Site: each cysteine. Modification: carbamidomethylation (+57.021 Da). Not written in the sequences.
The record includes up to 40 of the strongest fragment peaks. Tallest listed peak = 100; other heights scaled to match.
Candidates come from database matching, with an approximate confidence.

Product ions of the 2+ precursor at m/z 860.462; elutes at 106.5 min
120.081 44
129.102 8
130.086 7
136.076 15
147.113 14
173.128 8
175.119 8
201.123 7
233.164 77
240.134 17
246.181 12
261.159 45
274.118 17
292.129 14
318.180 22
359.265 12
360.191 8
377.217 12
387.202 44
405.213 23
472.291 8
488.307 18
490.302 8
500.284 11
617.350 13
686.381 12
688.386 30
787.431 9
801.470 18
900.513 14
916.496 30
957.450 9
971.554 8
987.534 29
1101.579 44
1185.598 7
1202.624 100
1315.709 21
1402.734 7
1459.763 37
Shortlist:
  LFGSITNADIAEELVK (prob. 0.99)
PTMs: none
Elemental formula: C77H126N18O26
Calculated mass: 1718.9091 Da
Explained intensity: 86%
Bonds covered: 14 of 15
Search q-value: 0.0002
Peak assignments:
120.08	Imm-F
129.10	y_1-H2O
130.09	y_1-NH3
147.11	y_1
173.13	int SI-CO
201.12	int SI
233.16	a_2
246.18	y_2
261.16	b_2
274.12	int FGS-H2O
292.13	int FGS
318.18	b_3
359.27	y_3
377.22	a_4
387.20	b_4-H2O
405.21	b_4
488.31	y_4
500.28	b_5-H2O
617.35	y_5
688.39	y_6
801.47	y_7
916.50	y_8
987.53	y_9
1101.58	y_10
1185.60	y_11-NH3
1202.62	y_11
1315.71	y_12
1402.73	y_13
1459.76	y_14

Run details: The peptides come from proteins digested with trypsin. Instrument: Q Exactive HF.